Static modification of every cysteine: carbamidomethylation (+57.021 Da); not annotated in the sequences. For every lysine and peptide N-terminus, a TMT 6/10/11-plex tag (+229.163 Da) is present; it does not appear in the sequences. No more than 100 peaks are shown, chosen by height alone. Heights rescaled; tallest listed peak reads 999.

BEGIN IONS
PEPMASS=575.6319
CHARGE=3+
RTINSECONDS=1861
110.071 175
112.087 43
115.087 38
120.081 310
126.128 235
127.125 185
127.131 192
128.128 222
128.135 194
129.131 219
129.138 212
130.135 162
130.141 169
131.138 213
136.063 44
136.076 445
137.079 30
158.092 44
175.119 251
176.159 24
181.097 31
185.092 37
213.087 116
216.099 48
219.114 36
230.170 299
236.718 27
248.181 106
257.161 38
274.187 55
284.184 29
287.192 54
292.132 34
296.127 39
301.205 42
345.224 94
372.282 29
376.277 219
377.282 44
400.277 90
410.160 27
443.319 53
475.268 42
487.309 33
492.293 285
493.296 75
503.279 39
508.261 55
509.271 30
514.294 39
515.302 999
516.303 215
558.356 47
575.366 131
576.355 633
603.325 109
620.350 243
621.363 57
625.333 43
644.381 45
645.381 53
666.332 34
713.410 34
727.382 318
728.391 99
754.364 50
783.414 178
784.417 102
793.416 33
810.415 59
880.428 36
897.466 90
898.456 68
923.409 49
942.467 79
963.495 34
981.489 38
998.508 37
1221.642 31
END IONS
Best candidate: GLDPDTNYQFAVR
Confidence: 99%
Calculated monoisotopic mass: 1723.8732 Da
Precursor error: +0.4 ppm
Intensity explained: 74%
Protein: Pikachurin (EGFLAM, Q63HQ2)
Protein positions: 205-217
Observed mass: 1723.874 Da
Stretches of unproven order: P4-D5
Peak annotations: 112.087 R-NH3 immonium, 120.081 F immonium, 126.128 reporter ion, 127.125 reporter ion, 127.131 reporter ion, 128.128 reporter ion, 128.135 reporter ion, 129.131 reporter ion, 129.138 reporter ion, 130.135 reporter ion, 130.141 reporter ion, 131.138 reporter ion, 136.076 Y immonium, 137.079 Y immonium M+1, 158.092 y1-NH3, 175.119 y1, 185.092 int DP-CO, 213.087 int DP, 216.099 int TN, 219.114 int FA, 230.170 tag ion, 257.161 y2-NH3, 274.187 y2, 287.192 b1, 345.224 y3, 372.282 a2, 400.277 b2, 475.268 y4-NH3, 487.309 a3, 492.293 y4, 493.296 y4 M+1, 515.302 b3, 516.303 b3 M+1, 603.325 y5-NH3, 620.350 y5, 727.382 b5, 728.391 b5 M+1, 783.414 y6, 784.417 y6 M+1, 810.415 b6-H2O, 880.428 y7-NH3, 897.466 y7, 942.467 b7, 981.489 y8-NH3, 998.508 y8

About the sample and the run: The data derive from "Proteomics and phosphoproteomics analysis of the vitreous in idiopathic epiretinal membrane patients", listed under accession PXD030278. In terms of species, the sample is from Homo sapiens. Proteolysis: trypsin. Spectra were recorded on Orbitrap Exploris 480 using HCD fragmentation.